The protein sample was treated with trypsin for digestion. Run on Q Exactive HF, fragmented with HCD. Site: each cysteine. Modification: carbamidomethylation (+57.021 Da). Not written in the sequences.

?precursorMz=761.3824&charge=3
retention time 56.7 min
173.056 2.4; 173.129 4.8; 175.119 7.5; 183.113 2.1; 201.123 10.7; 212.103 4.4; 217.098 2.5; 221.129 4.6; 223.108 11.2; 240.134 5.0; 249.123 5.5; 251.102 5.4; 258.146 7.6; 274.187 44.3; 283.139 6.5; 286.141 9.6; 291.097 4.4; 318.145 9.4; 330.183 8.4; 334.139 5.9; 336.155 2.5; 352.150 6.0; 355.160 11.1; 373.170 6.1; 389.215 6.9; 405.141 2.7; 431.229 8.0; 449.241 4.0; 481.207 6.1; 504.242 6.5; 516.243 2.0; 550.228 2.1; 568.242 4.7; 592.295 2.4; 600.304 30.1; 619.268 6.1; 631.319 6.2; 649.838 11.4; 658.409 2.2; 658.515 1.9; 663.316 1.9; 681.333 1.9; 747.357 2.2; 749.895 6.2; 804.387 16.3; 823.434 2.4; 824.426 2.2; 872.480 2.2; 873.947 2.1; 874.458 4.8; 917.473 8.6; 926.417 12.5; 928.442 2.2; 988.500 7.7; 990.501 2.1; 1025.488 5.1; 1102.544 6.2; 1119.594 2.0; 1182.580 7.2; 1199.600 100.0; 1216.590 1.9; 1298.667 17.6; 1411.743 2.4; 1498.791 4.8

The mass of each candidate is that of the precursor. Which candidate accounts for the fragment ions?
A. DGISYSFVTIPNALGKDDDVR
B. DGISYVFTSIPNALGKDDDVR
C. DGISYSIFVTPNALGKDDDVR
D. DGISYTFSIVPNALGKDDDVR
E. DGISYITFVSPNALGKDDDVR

Candidate D.

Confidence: 99%
Fragment annotation: b2 = 173.056, internal-IS-CO = 173.129, y1 = 175.119, internal-IS-H2O = 183.113, internal-IS = 201.123, internal-PN = 212.103, internal-TF-CO = 221.129, internal-SY-CO = 223.108, internal-TF = 249.123, internal-SY = 251.102, a3 = 258.146, y2 = 274.187, internal-PNA = 283.139, b3 = 286.141, internal-TFS-H2O = 318.145, internal-SYT-H2O = 334.139, internal-TFS = 336.155, internal-SYT = 352.150, b4-H2O = 355.160, b4 = 373.170, y3 = 389.215, internal-TFSI = 449.241, y4 = 504.242, y11 2+ = 600.304, y5 = 619.268, y12 2+ = 649.838, y6 = 747.357, y14 2+ = 749.895, y7 = 804.387, y15 2+ = 823.434, y16 2+ = 873.947, y8 = 917.473, y9 = 988.500, y18-NH3 2+ = 990.501, y10 = 1102.544, y11-NH3 = 1182.580, y11 = 1199.600, y12 = 1298.667, y13 = 1411.743, y14 = 1498.791